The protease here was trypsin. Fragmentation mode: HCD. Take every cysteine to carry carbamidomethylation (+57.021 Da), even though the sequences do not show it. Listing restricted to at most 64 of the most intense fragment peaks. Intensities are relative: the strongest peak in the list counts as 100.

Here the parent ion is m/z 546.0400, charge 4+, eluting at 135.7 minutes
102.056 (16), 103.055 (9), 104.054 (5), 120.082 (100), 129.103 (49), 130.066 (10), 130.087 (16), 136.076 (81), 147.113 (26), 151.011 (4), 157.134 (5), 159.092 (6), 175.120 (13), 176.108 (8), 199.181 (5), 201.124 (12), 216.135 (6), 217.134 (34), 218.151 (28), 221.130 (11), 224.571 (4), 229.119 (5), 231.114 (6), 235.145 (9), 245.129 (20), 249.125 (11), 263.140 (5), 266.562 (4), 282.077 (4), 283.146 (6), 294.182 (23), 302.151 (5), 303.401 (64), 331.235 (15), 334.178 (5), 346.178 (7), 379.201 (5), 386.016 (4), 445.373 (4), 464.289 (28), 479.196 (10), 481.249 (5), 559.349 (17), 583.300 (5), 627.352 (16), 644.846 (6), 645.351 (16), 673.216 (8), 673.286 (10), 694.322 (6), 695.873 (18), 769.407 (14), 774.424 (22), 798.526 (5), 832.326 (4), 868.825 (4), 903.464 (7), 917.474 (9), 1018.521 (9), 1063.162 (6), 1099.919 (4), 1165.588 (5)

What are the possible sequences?
FTKKPTDAEFLEFYGLFK [0.99]

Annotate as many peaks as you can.
ion	m/z
y1 +K	147.11
y2 +F	294.18
y4 +GL	464.29
y5 +Y	627.35
y6 +F	774.42
y7 +E	903.46
b2 +FT	249.13
b6³⁺	235.15
b9 +DAE	1018.52
b10 +F	1165.59
b10²⁺	583.30
y1-H2O	129.10
y1-NH3	130.09
y6-NH3²⁺	379.20
b2-H2O	231.11
a2	221.13
YGL internal	334.18
FYGL internal	481.25
Imm-E	102.06
Imm-F	120.08
Imm-Y	136.08

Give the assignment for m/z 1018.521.
The peak at m/z 1018.521 belongs to b9, i.e. the first 9 residues (FTKKPTDAE), charge 1+.

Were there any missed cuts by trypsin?
1 (after K3).